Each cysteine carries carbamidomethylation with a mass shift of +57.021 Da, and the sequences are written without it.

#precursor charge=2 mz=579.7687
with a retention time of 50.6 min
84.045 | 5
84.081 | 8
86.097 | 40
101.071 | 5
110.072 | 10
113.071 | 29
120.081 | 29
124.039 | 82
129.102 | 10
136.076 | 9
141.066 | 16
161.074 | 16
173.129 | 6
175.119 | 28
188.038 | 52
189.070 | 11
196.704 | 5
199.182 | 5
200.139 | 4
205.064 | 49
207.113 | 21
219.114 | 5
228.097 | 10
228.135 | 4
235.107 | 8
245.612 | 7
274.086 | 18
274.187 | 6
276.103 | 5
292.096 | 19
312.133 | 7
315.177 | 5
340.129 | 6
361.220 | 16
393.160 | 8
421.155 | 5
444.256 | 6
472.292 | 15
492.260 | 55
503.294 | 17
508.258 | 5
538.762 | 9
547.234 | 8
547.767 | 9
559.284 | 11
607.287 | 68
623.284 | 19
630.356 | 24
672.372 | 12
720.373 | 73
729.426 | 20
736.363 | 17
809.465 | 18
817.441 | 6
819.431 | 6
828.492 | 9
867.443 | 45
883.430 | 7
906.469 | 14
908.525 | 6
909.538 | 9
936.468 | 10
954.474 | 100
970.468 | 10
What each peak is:
mz,ion
86.097,Imm-L/I
120.081,Imm-F
141.066,b2-64
175.119,y1
205.064,b2
207.113,int. SF-28
228.097,b3-64
235.107,int. SF
274.086,b3-18
274.187,y2
292.096,b3
361.220,y3
421.155,b4-18
492.260,y4
547.767,precursor-64^2
607.287,y5
720.373,y6
867.443,y7
936.468,y8-18
954.474,y8
Candidate peptides:
* GM(ox)SFLDMSVR (confidence 0.99)
Modified residues: oxidation on M2
Monoisotopic mass: 1157.5209 Da
Precursor mass error: +1.7 ppm
Intensity explained: 53%
Cleavages seen: 8 of 9
Termini: one end was not made by the enzyme
Stretches of unproven order: G1-M2

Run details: The sample was taken from Sordaria macrospora. Experimental condition: strain: R19027 (wild type); genotype: wild type; genome: PRJNA391581; material: mycelium; time: 7 days; medium: BMM liquid medium; method: trypsin digestion, pH 8. Cleaved with trypsin.